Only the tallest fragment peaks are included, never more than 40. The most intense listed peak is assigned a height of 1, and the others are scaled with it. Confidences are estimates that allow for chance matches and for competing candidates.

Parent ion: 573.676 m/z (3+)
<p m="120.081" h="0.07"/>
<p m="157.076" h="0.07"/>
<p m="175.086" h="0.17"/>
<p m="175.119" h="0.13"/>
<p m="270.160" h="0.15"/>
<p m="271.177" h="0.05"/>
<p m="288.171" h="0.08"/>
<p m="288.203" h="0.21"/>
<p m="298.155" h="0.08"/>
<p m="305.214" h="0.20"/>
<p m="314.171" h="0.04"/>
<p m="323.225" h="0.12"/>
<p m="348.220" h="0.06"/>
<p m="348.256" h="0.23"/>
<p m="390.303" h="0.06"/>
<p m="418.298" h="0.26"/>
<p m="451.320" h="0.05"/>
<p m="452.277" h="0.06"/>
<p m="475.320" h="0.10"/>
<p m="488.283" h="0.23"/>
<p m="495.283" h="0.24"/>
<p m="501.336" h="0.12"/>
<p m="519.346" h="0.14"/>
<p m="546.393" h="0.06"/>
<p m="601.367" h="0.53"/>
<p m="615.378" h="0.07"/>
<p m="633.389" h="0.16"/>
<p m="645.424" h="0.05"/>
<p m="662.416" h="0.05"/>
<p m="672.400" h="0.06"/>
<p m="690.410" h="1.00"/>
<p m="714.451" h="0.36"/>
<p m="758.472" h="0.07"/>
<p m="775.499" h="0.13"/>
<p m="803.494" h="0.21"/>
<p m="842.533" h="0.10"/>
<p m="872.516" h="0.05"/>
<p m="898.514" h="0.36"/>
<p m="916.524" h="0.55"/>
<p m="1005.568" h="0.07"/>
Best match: [TMTpro]-LTNGIW[Oxidation]ILAELR
Est. probability: 90%
Other contenders: none found
Molecular formula: C73[13C]7H132N18[15N]2O21
Explained intensity: 74%
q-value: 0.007
Protein: AP-2 complex subunit beta (Ap2b1, P62944)
Location: 893-904
Peak assignments: 175.119 [y1], 271.177 [y2-NH3], 288.203 [y2], 305.214 [tag ion], 314.171 [internal-LAE], 390.303 [a1], 418.298 [b1], 488.283 [y4], 501.336 [b2-H2O], 519.346 [b2], 601.367 [y5], 615.378 [b3-H2O], 633.389 [b3], 662.416 [a4], 672.400 [b4-H2O], 690.410 [b4], 714.451 [y6], 775.499 [a5], 803.494 [b5], 898.514 [y7-H2O], 916.524 [y7], 1005.568 [b6]

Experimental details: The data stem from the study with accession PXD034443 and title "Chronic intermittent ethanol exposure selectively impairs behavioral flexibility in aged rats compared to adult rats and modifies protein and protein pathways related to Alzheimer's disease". The sample comes from Rattus norvegicus. Experimental condition: material: hippocampus; time: young adult (8 weeks old at start); tmt mix: ethanol gavage and water gavage rats; fraction: 20. The protease here was trypsin. What were the spectra measured on? Q Exactive HF.